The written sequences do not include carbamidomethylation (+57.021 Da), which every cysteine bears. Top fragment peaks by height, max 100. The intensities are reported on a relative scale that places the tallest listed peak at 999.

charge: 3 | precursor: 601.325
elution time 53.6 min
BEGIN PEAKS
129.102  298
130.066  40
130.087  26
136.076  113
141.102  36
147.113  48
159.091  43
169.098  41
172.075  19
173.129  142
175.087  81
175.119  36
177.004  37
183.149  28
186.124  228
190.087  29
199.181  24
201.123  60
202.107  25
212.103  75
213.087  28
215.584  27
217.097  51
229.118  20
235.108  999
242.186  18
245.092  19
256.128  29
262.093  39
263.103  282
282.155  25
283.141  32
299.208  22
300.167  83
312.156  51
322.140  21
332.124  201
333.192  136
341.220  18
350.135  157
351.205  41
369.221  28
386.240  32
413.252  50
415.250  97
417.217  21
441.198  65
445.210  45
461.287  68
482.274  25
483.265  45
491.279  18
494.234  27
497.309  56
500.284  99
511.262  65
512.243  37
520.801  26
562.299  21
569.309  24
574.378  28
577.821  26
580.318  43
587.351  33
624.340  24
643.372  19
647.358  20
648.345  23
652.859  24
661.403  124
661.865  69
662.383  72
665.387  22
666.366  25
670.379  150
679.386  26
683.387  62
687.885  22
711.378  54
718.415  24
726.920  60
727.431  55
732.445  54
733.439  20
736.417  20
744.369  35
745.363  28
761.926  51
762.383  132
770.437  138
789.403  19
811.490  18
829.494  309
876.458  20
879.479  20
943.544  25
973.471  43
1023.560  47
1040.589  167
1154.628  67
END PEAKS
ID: DFSIGKNPNPASIKWK, probability 99%
PTMs: none
Cleavages seen: 12 of 15
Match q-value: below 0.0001
Protein match: Photosystem I reaction center subunit II (psaD, D1J785)
Precursor neutral mass: 1800.953 Da
Peak assignments:
mz,ion
147.113,y1
333.192,y2
461.287,y3
661.403,y5
732.445,y6
829.494,y7
415.250,y7 2+
943.544,y8
1040.589,y9
520.801,y9 2+
1154.628,y10
577.821,y10 2+
670.379,y12 2+
726.920,y13 2+
770.437,y14 2+
263.103,b2
350.135,b3
762.383,b7
973.471,b9
129.102,y1-H2O
130.087,y1-NH3
811.490,y7-H2O
1023.560,y9-NH3
569.309,y10-NH3 2+
661.865,y12-NH3 2+
761.926,y14-NH3 2+
245.092,b2-H2O
332.124,b3-H2O
445.210,b4-H2O
744.369,b7-H2O
235.108,a2
322.140,a3
141.102,internal-PA-CO
169.098,internal-PA
173.129,internal-SI-CO
186.124,internal-GK
201.123,internal-SI
212.103,internal-NP
242.186,internal-IK
256.128,internal-PAS
283.141,internal-NPA
299.208,internal-IGK
300.167,internal-GKN
386.240,internal-SIGK
413.252,internal-IGKN
497.309,internal-PASIK
683.387,internal-PASIKW
159.091,imm(W)

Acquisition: Sample source (organism): Ectocarpus siliculosus. Sample details: strain: Ec32; material: histones from isolated nuclei; extract: acid-extracted histones, SDS-PAGE gel band, protease digest. Protease for the digest: trypsin. The measurements used Q Exactive HF-X as the mass spectrometer and HCD for fragmentation.